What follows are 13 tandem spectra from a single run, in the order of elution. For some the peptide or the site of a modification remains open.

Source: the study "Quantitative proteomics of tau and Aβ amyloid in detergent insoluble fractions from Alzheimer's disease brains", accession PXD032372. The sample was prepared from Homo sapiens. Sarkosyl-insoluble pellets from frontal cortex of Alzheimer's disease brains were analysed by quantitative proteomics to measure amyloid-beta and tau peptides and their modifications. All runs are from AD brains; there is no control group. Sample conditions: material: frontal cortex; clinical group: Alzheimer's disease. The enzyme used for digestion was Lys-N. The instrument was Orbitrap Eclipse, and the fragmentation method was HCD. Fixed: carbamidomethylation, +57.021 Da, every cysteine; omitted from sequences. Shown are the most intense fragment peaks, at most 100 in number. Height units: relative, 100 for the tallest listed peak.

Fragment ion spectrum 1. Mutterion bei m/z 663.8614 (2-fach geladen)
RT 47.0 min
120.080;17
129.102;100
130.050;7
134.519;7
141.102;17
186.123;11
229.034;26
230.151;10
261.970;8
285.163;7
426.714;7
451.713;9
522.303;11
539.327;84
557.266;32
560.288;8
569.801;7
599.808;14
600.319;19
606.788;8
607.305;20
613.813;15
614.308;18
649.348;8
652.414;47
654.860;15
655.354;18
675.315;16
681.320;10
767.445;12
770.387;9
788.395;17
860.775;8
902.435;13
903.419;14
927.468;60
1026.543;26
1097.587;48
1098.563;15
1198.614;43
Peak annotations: b2+ (230.151) | y5-NH3+ (522.303) | y5+ (539.327) | b5+ (560.288) | b10++ (569.801) | y11++ (599.808) | y6+ (652.414) | prec-H2O++ (654.860) | prec-NH3++ (655.354) | b6+ (675.315) | y7+ (767.445) | b7-H2O+ (770.387) | b7+ (788.395) | y8+ (927.468) | y9+ (1026.543) | y10+ (1097.587) | y11+ (1198.614)
Putative peptide: KTAVCDIPPRGL - secure

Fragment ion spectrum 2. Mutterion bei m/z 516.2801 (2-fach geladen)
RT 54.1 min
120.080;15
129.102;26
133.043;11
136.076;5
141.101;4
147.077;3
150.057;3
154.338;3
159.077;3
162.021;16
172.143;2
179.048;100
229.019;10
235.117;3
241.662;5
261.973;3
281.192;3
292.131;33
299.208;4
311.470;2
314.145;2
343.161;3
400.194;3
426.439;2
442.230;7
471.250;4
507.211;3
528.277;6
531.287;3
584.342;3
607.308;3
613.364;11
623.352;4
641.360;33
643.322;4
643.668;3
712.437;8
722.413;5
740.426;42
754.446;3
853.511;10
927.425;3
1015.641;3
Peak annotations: immonium C(cam) (133.043) | a2+ (172.143) | y1+ (179.048) | b3-H2O+ (281.192) | y2+ (292.131) | b3+ (299.208) | AVGD internal (343.161) | b5+ (471.250) | b6+ (528.277) | a7+ (613.364) | b7-H2O+ (623.352) | b7+ (641.360) | a8+ (712.437) | b8-H2O+ (722.413) | b8+ (740.426) | b9+ (853.511)
Putative peptide: KAVGDGIVLC - secure

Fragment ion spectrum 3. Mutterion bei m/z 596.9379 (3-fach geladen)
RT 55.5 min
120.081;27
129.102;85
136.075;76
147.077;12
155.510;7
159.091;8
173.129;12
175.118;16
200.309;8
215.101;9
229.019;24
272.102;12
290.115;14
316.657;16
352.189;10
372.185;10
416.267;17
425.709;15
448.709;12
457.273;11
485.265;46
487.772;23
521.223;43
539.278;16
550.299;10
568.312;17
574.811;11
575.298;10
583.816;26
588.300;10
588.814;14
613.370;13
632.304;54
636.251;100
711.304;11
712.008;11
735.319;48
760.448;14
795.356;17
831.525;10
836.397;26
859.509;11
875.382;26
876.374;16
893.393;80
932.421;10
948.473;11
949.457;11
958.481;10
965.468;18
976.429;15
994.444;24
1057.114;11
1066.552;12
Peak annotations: b3-H2O++ (120.081) | immonium Y (136.075) | immonium W (159.091) | y1+ (175.118) | VD internal (215.101) | b6++ (316.657) | b4+ (372.185) | b8++ (448.709) | a5+ (457.273) | b5+ (485.265) | y3+ (521.223) | b6+ (632.304) | y4+ (636.251) | y5+ (735.319) | b7+ (795.356) | y7-H2O+ (875.382) | y7-NH3+ (876.374) | y7+ (893.393) | y8-H2O+ (976.429) | y8+ (994.444)
Putative peptide: KGADIM[Oxidation]YTGTVDCWR - secure

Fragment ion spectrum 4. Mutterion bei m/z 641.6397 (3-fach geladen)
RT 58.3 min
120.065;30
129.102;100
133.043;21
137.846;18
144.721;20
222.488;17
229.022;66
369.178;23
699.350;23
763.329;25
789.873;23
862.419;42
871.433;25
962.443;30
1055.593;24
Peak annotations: y1+ (120.065) | immonium C(cam) (133.043) | y6+ (763.329) | b13++ (789.873) | y7+ (862.419) | b8+ (962.443)
Putative peptide: KWGTLTDCVVM[Oxidation]RDPQT - probable

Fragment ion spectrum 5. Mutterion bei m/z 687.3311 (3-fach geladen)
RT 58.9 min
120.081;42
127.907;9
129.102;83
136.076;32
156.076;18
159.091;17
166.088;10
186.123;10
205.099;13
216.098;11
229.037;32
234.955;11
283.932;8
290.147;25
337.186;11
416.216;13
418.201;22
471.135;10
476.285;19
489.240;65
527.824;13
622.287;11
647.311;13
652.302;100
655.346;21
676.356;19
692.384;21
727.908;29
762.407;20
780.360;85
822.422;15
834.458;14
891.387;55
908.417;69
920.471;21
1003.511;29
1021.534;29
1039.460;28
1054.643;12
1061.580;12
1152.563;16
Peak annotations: immonium F (120.081) | immonium Y (136.076) | SQ internal (216.098) | y2+ (290.147) | b6-H2O++ (337.186) | b8-H2O++ (416.216) | y3+ (418.201) | b4+ (476.285) | y4+ (489.240) | y5+ (652.302) | b7+ (762.407) | y6+ (780.360) | y7-NH3+ (891.387) | y7+ (908.417) | b9+ (920.471) | b10-H2O+ (1003.511) | b10+ (1021.534) | y8+ (1039.460) | b11+ (1152.563)
Putative peptide: KTFVSQASATMQQYAQRD - secure

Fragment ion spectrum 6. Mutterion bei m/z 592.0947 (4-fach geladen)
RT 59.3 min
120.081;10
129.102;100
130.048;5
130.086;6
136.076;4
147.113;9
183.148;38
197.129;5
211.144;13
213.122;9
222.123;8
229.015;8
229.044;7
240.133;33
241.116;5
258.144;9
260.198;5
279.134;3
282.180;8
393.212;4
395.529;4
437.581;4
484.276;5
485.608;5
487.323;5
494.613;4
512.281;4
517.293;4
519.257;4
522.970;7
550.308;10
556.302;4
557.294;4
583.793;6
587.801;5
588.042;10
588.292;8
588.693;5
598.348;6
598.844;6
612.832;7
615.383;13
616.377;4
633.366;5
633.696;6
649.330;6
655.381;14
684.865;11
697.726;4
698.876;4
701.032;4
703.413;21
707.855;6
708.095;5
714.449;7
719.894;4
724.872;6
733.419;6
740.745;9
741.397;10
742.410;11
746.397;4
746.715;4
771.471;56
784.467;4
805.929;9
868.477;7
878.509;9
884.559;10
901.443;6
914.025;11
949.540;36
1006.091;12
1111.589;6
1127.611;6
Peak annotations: y1-H2O+ (129.102) | y1-NH3+ (130.086) | y1+ (147.113) | b2-H2O+ (240.133) | b2-NH3+ (241.116) | b2+ (258.144) | y2+ (260.198) | PIA internal (282.180) | y4+ (487.323) | b14+++ (494.613) | y5-NH3+ (598.348) | y5+ (615.383) | y18+++ (633.366) | y18+++ isotope (633.696) | b13++ (684.865) | y20+++ (703.413) | y6+ (714.449) | b14++ (741.397) | y7+ (771.471) | y14++ (784.467) | y16++ (878.509) | y8+ (884.559) | y17++ (914.025) | y18++ (949.540) | y19++ (1006.091)
Putative peptide: KEPIAASTNRGKDLIGVQNLLK - secure

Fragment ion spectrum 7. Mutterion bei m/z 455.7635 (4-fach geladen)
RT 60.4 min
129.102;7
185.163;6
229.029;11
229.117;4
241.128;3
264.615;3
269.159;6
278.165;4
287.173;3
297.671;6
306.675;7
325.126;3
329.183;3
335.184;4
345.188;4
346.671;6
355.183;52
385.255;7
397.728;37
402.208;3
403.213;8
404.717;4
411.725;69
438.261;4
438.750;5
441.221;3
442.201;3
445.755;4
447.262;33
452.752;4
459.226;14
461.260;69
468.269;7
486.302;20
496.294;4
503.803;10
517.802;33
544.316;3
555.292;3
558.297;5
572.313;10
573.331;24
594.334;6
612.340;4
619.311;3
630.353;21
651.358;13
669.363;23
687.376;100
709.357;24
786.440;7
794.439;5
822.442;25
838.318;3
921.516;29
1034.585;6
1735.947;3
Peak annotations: DI internal (229.117) | y5-H2O++ (278.165) | y5++ (287.173) | b5++ (297.671) | y6-H2O++ (306.675) | SQI internal (329.183) | y7-H2O++ (335.184) | STR internal (345.188) | b6-NH3++ (346.671) | b6++ (355.183) | y3+ (385.255) | GSTR internal (402.208) | b7-NH3++ (403.213) | b7++ (411.725) | b8-NH3++ (452.752) | b8++ (461.260) | y4+ (486.302) | b9++ (517.802) | y5+ (573.331) | b5+ (594.334) | y6-H2O+ (612.340) | y6+ (630.353) | y7-H2O+ (669.363) | y7+ (687.376) | b6+ (709.357) | y8+ (786.440) | y15-NH3++ (794.439) | b7+ (822.442) | b8+ (921.516) | b9+ (1034.585)
Putative peptide: KSQIHDIVLVGGSTRIP - secure

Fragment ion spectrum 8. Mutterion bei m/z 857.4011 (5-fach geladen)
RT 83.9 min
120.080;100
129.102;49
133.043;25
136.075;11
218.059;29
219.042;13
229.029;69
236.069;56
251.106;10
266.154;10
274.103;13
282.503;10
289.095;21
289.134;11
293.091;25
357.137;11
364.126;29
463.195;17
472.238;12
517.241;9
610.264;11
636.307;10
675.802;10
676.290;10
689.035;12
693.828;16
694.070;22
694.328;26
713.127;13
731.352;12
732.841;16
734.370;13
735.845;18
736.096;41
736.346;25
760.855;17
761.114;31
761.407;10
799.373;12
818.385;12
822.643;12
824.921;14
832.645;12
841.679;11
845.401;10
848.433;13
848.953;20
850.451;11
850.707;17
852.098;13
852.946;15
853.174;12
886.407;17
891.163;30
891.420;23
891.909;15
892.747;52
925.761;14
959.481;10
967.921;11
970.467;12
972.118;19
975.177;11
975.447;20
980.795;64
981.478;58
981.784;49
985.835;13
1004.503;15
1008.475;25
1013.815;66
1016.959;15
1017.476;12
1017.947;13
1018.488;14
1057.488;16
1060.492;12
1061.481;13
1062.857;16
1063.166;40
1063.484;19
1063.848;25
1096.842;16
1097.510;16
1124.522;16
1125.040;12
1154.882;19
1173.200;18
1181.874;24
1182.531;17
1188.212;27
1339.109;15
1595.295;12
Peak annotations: immonium F (120.080) | immonium C(cam) (133.043) | immonium Y (136.075) | y2-H2O+ (218.059) | y2+ (236.069) | GSE internal (274.103) | AGC internal (289.095) | b2+ (289.134) | y3+ (293.091) | y4+ (364.126) | y5+ (463.195) | y6+ (610.264) | b12++ (675.802) | b27+++ (980.795) | b28+++ (1013.815) | b17++ (1016.959) | b18++ (1060.492) | y11+ (1097.510) | b19++ (1124.522)
Putative peptide: KCLATPCHTSGHICYFVSKPGGSEPPAVFTGDTLFVAGCG - probable

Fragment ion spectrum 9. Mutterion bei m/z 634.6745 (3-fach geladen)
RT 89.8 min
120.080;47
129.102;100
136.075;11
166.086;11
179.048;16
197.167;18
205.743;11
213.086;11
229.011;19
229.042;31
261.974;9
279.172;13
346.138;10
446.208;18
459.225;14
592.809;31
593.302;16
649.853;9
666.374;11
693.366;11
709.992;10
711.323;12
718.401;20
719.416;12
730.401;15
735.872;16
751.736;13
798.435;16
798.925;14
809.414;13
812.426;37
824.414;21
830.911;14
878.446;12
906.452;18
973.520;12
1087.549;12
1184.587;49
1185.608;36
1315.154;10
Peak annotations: immonium F (120.080) | y1+ (166.086) | y2+ (279.172) | y10++ (592.809) | b12++ (693.366) | b6+ (718.401) | y6+ (730.401) | b7-NH3+ (798.435) | b14++ (812.426) | y14++ (830.911) | y15-H2O++ (878.446) | y9+ (1087.549) | y10+ (1184.587)
Putative peptide: KIEFSLPDLEGRTHIF - probable

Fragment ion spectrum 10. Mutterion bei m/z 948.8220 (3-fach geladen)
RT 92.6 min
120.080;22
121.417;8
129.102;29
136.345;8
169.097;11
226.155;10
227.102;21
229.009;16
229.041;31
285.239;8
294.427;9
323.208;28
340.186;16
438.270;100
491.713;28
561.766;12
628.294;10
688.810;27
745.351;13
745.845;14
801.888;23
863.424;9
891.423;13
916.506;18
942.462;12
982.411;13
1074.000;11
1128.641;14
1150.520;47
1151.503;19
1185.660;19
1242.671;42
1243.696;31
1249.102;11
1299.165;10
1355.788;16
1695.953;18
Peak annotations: immonium F (120.080) | PA internal (169.097) | y2-H2O+ (226.155) | PE internal (227.102) | y3-H2O+ (323.208) | PEL internal (340.186) | y4+ (438.270) | b8++ (491.713) | b5+ (628.294) | b12++ (688.810) | b13++ (745.351) | b13++ isotope (745.845) | b14++ (801.888) | b8+ (982.411) | y10+ (1128.641) | b10+ (1150.520) | y11+ (1185.660) | y12+ (1242.671) | y24-H2O++ (1299.165) | y13+ (1355.788)
Putative peptide: KTHTCPPCPAPELLGGPSVFLFPPKP - probable

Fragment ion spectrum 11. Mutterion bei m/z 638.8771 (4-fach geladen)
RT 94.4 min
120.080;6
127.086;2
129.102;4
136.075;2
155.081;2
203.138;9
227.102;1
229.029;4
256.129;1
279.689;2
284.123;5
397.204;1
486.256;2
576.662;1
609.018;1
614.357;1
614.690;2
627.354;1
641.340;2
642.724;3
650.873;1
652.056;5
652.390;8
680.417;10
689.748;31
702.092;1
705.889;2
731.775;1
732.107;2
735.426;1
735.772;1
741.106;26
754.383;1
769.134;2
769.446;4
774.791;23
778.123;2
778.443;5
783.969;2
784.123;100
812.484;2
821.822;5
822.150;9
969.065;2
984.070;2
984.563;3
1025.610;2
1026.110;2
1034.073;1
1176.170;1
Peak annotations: PG-CO internal (127.086) | PG internal (155.081) | y2+ (203.138) | PGE internal (284.123) | y5+ (486.256) | b15+++ (576.662) | b16+++ (614.357) | b16+++ isotope (614.690) | b11++ (650.873) | b17+++ (652.056) | b17+++ isotope (652.390) | b18+++ (689.748) | b20+++ (741.106) | b21+++ (784.123) | b22+++ (821.822) | b22+++ isotope (822.150) | b17-NH3++ (969.065) | y18++ (984.070) | y18++ isotope (984.563) | b18-NH3++ (1025.610) | b18-NH3++ isotope (1026.110)
Putative peptide: KRSTITSREIQTAVRLLLPGELA - probable

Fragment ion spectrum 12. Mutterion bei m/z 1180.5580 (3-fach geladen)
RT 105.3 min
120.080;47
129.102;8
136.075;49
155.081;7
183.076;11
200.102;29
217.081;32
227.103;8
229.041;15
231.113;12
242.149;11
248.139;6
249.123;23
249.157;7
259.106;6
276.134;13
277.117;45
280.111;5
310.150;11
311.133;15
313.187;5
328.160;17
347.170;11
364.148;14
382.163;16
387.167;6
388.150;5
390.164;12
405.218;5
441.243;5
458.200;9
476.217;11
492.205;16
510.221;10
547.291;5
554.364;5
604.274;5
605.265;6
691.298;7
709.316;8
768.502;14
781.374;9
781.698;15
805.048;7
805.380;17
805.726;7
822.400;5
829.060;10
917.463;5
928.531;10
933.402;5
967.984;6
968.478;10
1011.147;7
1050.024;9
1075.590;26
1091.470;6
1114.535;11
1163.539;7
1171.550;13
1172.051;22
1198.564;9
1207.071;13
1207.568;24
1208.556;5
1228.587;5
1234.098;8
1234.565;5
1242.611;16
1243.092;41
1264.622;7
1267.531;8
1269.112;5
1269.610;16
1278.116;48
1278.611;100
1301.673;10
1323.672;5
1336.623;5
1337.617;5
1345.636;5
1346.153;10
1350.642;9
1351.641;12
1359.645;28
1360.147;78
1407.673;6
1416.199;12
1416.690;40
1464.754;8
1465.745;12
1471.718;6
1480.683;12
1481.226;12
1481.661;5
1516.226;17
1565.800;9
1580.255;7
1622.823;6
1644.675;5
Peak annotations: immonium F (120.080) | b2++ (129.102) | immonium Y (136.075) | y2-H2O+ (217.081) | KSP internal (313.187) | QAQ internal (328.160) | AQF internal (347.170) | y3-H2O+ (364.148) | y3+ (382.163) | PEY internal (390.164) | IQAQ internal (441.243) | PNTY internal (476.217) | y4-H2O+ (492.205) | y4+ (510.221) | b5+ (554.364) | y6-H2O+ (691.298) | y6+ (709.316) | b7+ (768.502) | y7-NH3+ (805.380) | y7+ (822.400) | b16++ (917.463) | b8+ (928.531) | b17++ (967.984) | b17++ isotope (968.478) | b9+ (1075.590) | b20++ (1171.550) | b20++ isotope (1172.051) | y11+ (1198.564) | b21++ (1207.071) | b21++ isotope (1207.568) | b22-NH3++ (1234.098) | b22++ (1242.611) | b23-H2O++ (1269.112) | b23-NH3++ (1269.610) | b23++ (1278.116) | b23++ isotope (1278.611) | b11+ (1301.673) | b24-H2O++ (1350.642) | b24++ (1359.645) | b24++ isotope (1360.147) | b25-NH3++ (1407.673) | b25++ (1416.199) | b12+ (1464.754) | b26-NH3++ (1471.718) | b13+ (1565.800) | b14+ (1622.823)
Putative peptide: KKSPLTICFPEYTGPNTYEDAAAYIQAQFES - secure

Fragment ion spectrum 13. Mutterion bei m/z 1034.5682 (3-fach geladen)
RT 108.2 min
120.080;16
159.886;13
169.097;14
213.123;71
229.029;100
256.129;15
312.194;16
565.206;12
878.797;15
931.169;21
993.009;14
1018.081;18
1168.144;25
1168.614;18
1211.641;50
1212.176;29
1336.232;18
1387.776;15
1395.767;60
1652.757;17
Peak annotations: immonium F (120.080) | PA internal (169.097) | b2+ (213.123) | PAS internal (256.129) | b3+ (312.194) | y18++ (1018.081) | y21++ (1168.144) | y22++ (1211.641) | y26++ (1395.767)
Putative peptide: [Acetyl]-AVVPASLSGQDVGSFAYLTIKDRIPQILT - uncertain